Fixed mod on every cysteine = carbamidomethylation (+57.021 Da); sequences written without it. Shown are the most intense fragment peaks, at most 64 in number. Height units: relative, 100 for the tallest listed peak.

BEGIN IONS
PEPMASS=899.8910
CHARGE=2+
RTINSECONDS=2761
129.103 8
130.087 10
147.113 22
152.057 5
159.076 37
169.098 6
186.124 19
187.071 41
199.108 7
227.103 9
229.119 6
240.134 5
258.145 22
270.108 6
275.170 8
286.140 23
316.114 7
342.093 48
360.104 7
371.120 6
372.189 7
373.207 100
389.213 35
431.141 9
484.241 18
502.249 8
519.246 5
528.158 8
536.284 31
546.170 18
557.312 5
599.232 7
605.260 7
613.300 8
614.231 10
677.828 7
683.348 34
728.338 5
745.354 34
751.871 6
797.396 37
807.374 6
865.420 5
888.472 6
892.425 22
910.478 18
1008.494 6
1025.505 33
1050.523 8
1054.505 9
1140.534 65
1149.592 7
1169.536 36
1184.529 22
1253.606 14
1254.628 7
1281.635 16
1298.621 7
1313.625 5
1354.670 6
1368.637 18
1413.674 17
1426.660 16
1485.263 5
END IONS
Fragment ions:
1140.534  y9
797.396  y6
389.213  y3
683.348  y5
1025.505  y8
536.284  y4
147.113  y1
258.145  y2-NH3
546.170  b5
1368.637  y11
910.478  y7
1253.606  y10
130.087  y1-NH3
431.141  b4
129.103  y1-H2O
528.158  b5-H2O
275.170  y2
316.114  b3
372.189  y3-NH3
1008.494  y8-NH3
519.246  y4-NH3
Hits:
1. [+42.0106]-DASDDLDDLNFFNQK, 0.99
Modifications: acetylation on the N-terminus; Matched intensity: 39%; Bonds covered: 12 of 14; From protein: Eukaryotic translation initiation factor 2 subunit 2 (EIF2S2, P20042); Residues: 65-79; Species: Homo sapiens; Precursor neutral mass: 1797.767 Da; Residues whose order the peaks leave open: D1-S3

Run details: Organism(s): Homo sapiens. Recorded for this sample: run type: fraction series; strain: MHCC97H; material: cells; health: hepatocellular carcinoma; method: Q Exactive, data-dependent LC-MS/MS; fraction: fraction 1. Fragmentation by HCD.